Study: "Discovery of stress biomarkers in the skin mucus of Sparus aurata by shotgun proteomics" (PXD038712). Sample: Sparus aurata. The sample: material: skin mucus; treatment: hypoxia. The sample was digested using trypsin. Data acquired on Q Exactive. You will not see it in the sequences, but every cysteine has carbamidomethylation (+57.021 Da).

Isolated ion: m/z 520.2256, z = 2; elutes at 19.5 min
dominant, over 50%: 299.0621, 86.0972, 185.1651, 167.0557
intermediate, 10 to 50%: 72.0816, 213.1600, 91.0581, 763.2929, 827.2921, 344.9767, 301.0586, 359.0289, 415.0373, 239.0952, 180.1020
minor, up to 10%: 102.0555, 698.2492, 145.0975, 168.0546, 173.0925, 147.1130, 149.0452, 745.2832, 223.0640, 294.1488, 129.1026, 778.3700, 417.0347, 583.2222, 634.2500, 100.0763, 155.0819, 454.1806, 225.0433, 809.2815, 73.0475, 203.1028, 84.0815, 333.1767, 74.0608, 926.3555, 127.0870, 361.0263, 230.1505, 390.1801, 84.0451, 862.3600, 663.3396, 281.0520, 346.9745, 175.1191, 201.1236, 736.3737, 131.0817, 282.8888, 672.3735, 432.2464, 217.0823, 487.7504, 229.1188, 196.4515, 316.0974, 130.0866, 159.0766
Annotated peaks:
y1+: 147.1130
y2+: 294.1488
y3+: 454.1806
y4+: 583.2222
y5+: 698.2492
y6+: 827.2921
y7+: 926.3555
b2+: 213.1600
y1-H2O+: 129.1026
y1-NH3+: 130.0866
y2-CH4SO+: 230.1505
y3-CH4SO+: 390.1801
y5-CH4SO+: 634.2500
y6-CH4SO+: 763.2929
y6-H2O+: 809.2815
y7-CH4SO+: 862.3600
a2+: 185.1651
imm V: 72.0816
imm E-H2O: 84.0451
imm K-NH3: 84.0815
imm L/I: 86.0972
imm E: 102.0555
Match: LVEDECM(ox)K
Reliability: high
Calculated mass: 1038.4362 Da; Mass error: +0.4 ppm; Share of listed intensity explained: 48%; Cleavages seen: 7 of 7; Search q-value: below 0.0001; Observed mass: 1038.437 Da; Order not shown by the fragments: none